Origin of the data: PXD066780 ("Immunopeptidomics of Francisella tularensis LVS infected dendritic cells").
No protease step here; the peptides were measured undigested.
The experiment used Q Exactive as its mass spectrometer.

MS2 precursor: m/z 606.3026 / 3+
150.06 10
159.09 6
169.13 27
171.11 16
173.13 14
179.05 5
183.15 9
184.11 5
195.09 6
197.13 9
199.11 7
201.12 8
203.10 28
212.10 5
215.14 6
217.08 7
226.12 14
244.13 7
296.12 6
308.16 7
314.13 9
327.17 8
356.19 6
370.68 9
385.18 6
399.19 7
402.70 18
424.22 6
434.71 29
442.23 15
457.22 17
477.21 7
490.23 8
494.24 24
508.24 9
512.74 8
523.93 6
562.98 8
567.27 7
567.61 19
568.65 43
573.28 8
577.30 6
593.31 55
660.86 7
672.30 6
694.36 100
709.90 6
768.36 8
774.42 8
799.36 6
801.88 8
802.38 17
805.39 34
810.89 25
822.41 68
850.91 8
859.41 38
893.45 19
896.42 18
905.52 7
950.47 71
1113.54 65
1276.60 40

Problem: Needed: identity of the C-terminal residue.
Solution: Methionine, M.

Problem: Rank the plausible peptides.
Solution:
1. VPTDKYYGAQTVRSTM | near certain

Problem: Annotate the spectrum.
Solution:
y1+	150.06
a2+	169.13
PT-CO internal	171.11
TV-CO internal	173.13
b2+	197.13
PT internal	199.11
TV internal	201.12
TD internal	217.08
DK internal	244.13
PTD-H2O internal	296.12
PTD internal	314.13
y7-H2O++	402.70
PTDK internal	442.23
y4-NH3+	477.21
y4+	494.24
TDKY internal	508.24
y15+++	573.28
y5+	593.31
y6+	694.36
PTDKYY internal	768.36
y14-H2O++	801.88
y14-NH3++	802.38
y7-NH3+	805.39
y14++	810.89
y7+	822.41
y15++	859.41
y8+	893.45
y9+	950.47
y10+	1113.54
y11+	1276.60